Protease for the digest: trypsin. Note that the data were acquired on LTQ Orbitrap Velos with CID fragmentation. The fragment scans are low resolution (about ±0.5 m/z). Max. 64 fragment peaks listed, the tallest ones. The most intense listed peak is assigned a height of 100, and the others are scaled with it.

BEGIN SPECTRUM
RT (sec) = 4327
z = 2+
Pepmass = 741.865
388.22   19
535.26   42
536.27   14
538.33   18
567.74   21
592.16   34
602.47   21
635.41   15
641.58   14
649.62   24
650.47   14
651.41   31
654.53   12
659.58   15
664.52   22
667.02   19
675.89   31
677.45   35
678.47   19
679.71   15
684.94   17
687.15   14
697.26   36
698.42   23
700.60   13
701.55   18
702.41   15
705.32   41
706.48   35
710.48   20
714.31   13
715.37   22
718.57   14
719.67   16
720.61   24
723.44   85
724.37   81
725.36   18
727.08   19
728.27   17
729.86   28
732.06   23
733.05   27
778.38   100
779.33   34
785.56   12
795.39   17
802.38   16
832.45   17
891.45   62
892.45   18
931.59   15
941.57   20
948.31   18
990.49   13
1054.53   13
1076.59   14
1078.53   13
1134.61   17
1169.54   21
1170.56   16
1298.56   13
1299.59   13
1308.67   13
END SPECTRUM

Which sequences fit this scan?
AIEDYINEFNVR (very strong, 99%)

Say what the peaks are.
| m/z | ion |
|---|---|
| 778.38 | y6+ |
| 891.45 | y7+ |
| 535.26 | y4+ |
| 705.32 | b6+ |
| 592.16 | b5+ |
| 779.33 | y6+ isotope |
| 733.05 | p-H2O++ |
| 1169.54 | y9+ |
| 388.22 | y3+ |
| 892.45 | y7+ isotope |
| 948.31 | b8+ |
| 1170.56 | y9+ isotope |
| 802.38 | b7-NH3+ |
| 536.27 | y4+ isotope |
| 1054.53 | y8+ |
| 1078.53 | b9-NH3+ |
| 1308.67 | b11+ |
| 1298.56 | y10+ |
| 1299.59 | y10+ isotope |

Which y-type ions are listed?
y3, y4, y6, y7, y8, y9 and y10.

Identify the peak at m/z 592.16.
That's b5+ at m/z 592.16, in other words the first 5 residues (AIEDY), charge 1+.

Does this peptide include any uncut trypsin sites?
No, none.

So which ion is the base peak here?
The annotation at m/z 778.38 is y6+, which stands for the last 6 residues (NEFNVR), charge 1+.